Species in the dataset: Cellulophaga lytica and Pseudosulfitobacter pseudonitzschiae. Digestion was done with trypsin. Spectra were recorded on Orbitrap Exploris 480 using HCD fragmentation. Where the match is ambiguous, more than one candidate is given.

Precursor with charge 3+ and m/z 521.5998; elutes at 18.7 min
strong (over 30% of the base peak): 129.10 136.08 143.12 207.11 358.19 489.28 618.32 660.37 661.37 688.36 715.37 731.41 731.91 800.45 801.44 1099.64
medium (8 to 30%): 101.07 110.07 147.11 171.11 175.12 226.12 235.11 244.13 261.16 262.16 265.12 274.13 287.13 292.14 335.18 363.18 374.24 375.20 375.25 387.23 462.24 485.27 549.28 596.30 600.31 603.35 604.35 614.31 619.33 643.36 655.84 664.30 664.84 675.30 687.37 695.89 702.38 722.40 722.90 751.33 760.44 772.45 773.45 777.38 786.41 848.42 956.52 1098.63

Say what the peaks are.
- y1 +R, 175.12
- y4 +NLS, 489.28
- y5 +E, 618.32
- y6 +P, 715.37
- y6²⁺, 358.19
- y7 +A, 786.41
- y9 +GL, 956.52
- y12²⁺ +EDK, 664.84
- b2 +AY, 235.11
- b6, 664.30
- b7 +L, 777.38
- b8 +A, 848.42
- y12-H2O²⁺, 655.84
- a2, 207.11
- imm Y, 136.08

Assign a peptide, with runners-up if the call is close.
AYEDKGLAPENLSR
How sure: 99%
Further peaks fit a co-eluting peptide: VAGPHPAGLVGTQINK (3+), giving y1 147.11, b2 171.11, y2 261.16, y3 374.24, b5 462.24, y5 603.35, y6 660.37, b9 800.45